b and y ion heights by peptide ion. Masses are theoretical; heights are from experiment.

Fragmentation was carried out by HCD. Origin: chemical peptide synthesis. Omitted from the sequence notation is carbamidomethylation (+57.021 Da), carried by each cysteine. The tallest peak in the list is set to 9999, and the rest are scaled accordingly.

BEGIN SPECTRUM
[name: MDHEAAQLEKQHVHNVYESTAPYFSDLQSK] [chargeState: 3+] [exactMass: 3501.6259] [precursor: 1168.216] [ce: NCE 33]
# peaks
147.113(446)(y1) 234.145(2727)(y2) 362.203(1876)(y3) 384.134(5532)(b3) 475.287(3642)(y4)
513.176(6127)(b4) 584.213(4687)(b5) 590.314(1586)(y5) 655.250(3391)(b6) 677.346(3088)(y6)
709.828(873)(b12++) 759.362(871)(b13++) 783.309(3513)(b7) 824.415(2097)(y7) 827.891(1991)(b14++)
884.913(3208)(b15++) 896.393(2470)(b8) 934.447(3032)(b16++) 987.478(652)(y8) 993.466(2300)(y17++)
1015.979(1744)(b17++) 1025.436(1493)(b9) 1043.000(314)(y18++) 1080.500(2334)(b18++) 1084.531(9999)(y9)
1111.529(798)(y19++) 1124.016(1092)(b19++) 1153.531(640)(b10) 1155.568(2610)(y10) 1174.540(982)(b20++)
1175.559(482)(y20++) 1210.058(3762)(b21++) 1239.606(844)(y21++) 1256.616(1498)(y11) 1258.585(420)(b22++)
1281.589(471)(b11) 1340.116(533)(b23++) 1343.648(2379)(y12) 1360.669(985)(y23++) 1418.648(1080)(b12)
1472.690(1560)(y13) 1495.736(1371)(y26++) 1514.680(895)(b26++) 1517.717(1528)(b13) 1635.754(2707)(y14)
1848.865(501)(y16) 1985.924(387)(y17)
END SPECTRUM

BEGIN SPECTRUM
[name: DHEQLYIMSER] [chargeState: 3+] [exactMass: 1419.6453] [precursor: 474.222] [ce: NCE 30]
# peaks
175.119(2968)(y1) 253.093(1042)(b2) 261.621(238)(y4++) 304.162(159)(y2) 382.136(895)(b3)
391.194(4135)(y3) 456.236(619)(y7++) 510.194(5873)(b4) 522.234(9999)(y4) 623.278(7529)(b5)
635.318(6318)(y5) 786.342(2697)(b6) 798.381(1102)(y6) 899.426(220)(b7)
END SPECTRUM

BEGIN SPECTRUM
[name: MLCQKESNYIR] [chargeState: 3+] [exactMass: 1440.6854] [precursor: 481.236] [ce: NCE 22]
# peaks
175.119(140)(y1) 245.132(1211)(b2) 283.158(33)(y4++) 288.203(169)(y2) 395.683(136)(b6++)
405.162(267)(b3) 451.266(323)(y3) 455.243(222)(y7++) 496.220(86)(b8++) 519.272(491)(y8++)
533.221(35)(b4) 565.309(224)(y4) 599.288(9999)(y9++) 652.341(450)(y5) 655.830(4431)(y10++)
661.316(134)(b5) 781.384(260)(y6) 909.479(198)(y7)
END SPECTRUM

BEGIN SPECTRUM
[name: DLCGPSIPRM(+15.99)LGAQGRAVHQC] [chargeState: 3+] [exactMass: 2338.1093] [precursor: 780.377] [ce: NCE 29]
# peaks
179.048(2120)(y1) 229.118(3354)(b2) 307.107(2546)(y2) 389.149(2688)(b3) 444.166(1498)(y3)
446.170(956)(b4) 542.259(231)(y10++) 657.321(596)(b12++) 750.370(371)(y13++) 798.896(4514)(y14++)
827.394(486)(y7) 855.438(865)(y15++) 898.948(531)(b17++) 898.954(531)(y16++) 947.480(5258)(y17++)
948.483(2949)(b18++) 955.453(474)(y8) 975.991(9999)(y18++) 1017.012(5156)(b19++) 1056.006(4382)(y19++)
1081.041(634)(b20++) 1083.511(575)(y10)
END SPECTRUM

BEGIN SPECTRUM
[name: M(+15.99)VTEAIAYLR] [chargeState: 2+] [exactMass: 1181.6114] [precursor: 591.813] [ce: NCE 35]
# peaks
175.119(8920)(y1) 247.111(4069)(b2) 288.203(9940)(y2) 348.159(1365)(b3) 451.266(1699)(y3)
522.303(2849)(y4) 635.388(2090)(y5) 706.425(3176)(y6) 835.467(3471)(y7) 936.515(9999)(y8)
END SPECTRUM

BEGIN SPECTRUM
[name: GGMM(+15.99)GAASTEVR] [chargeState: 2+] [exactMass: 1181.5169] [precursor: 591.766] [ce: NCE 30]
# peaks
175.119(1254)(y1) 246.091(1063)(b3) 274.187(1557)(y2) 393.126(884)(b4) 403.230(290)(y3)
450.148(325)(b5) 469.224(954)(y9++) 504.278(887)(y4) 521.185(661)(b6) 534.744(715)(y10++)
591.310(9999)(y5) 662.347(5107)(y6) 733.384(2497)(y7) 790.405(9247)(y8) 937.441(617)(y9)
END SPECTRUM

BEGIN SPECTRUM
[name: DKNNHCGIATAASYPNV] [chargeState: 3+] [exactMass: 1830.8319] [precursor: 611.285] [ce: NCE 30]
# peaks
118.086(898)(y1) 232.129(1947)(y2) 244.129(1411)(b2) 329.182(9999)(y3) 470.209(209)(b8++)
492.245(490)(y4) 505.727(795)(b9++) 556.251(1200)(b10++) 591.770(2496)(b11++) 609.274(632)(b5)
627.288(3005)(b12++) 670.804(4179)(b13++) 752.336(3142)(b14++) 769.305(183)(b6) 857.884(465)(b16++)
939.410(961)(b8) 1010.447(949)(b9) 1111.495(228)(b10) 1182.532(237)(b11) 1253.569(209)(b12)
1340.601(612)(b13)
END SPECTRUM

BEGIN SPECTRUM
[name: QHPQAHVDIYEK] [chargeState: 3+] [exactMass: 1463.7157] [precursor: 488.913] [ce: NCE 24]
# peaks
147.113(781)(y1) 266.125(534)(b2) 276.155(184)(y2) 350.170(154)(b6++) 383.703(53)(y6++)
439.219(214)(y3) 452.232(279)(y7++) 457.217(147)(b8++) 487.751(223)(y8++) 513.759(161)(b9++)
551.780(268)(y9++) 552.303(511)(y4) 562.273(58)(b5) 595.291(81)(b10++) 600.306(9999)(y10++)
659.812(232)(b11++) 667.330(1034)(y5) 668.836(253)(y11++) 699.332(45)(b6) 766.398(976)(y6)
903.457(183)(y7) 974.494(438)(y8)
END SPECTRUM

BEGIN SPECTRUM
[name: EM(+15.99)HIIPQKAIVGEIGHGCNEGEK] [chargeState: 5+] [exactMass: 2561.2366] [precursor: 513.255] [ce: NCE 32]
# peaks
147.113(5165)(y1) 333.177(3029)(y3) 414.144(4323)(b3) 462.219(770)(y4) 465.690(3510)(y8++)
494.201(4946)(y9++) 527.228(6474)(b4) 532.781(975)(b9++) 550.743(4199)(y10++) 609.300(1000)(y17+++)
615.264(1067)(y11++) 640.312(2181)(b5) 641.651(4797)(y18+++) 643.775(9999)(y12++) 693.309(1988)(y13++)
749.851(941)(y14++) 785.370(2030)(y15++) 793.315(4736)(y7) 849.417(2607)(y16++) 930.373(1226)(y8)
987.395(1725)(y9)
END SPECTRUM

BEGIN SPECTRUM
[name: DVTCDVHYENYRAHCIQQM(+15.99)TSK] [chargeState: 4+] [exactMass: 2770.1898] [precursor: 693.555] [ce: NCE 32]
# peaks
147.113(1550)(y1) 215.103(4096)(b2) 234.145(1980)(y2) 335.193(610)(y3) 414.171(886)(b7++)
476.181(752)(b4) 482.228(774)(y4) 610.282(642)(y10++) 610.286(642)(y5) 694.648(2556)(y16+++)
721.311(723)(b17+++) 738.345(1385)(y6) 766.013(1317)(y18+++) 819.356(3669)(y19+++) 851.429(823)(y7)
853.039(9999)(y20+++) 891.406(2088)(y14++) 972.938(3034)(y15++) 1041.468(3606)(y16++) 1091.002(537)(y17++)
1148.515(1388)(y18++) 1148.519(1388)(y9)
END SPECTRUM

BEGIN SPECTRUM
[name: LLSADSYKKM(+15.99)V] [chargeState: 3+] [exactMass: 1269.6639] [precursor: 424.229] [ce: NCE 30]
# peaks
118.086(4887)(y1) 227.175(2605)(b2) 265.122(1576)(y2) 386.207(1881)(y6++) 393.217(1205)(y3)
443.721(3640)(y7++) 479.239(2330)(y8++) 521.312(1308)(y4) 522.755(9999)(y9++) 579.297(3803)(y10++)
771.407(2590)(y6) 886.434(2427)(y7)
END SPECTRUM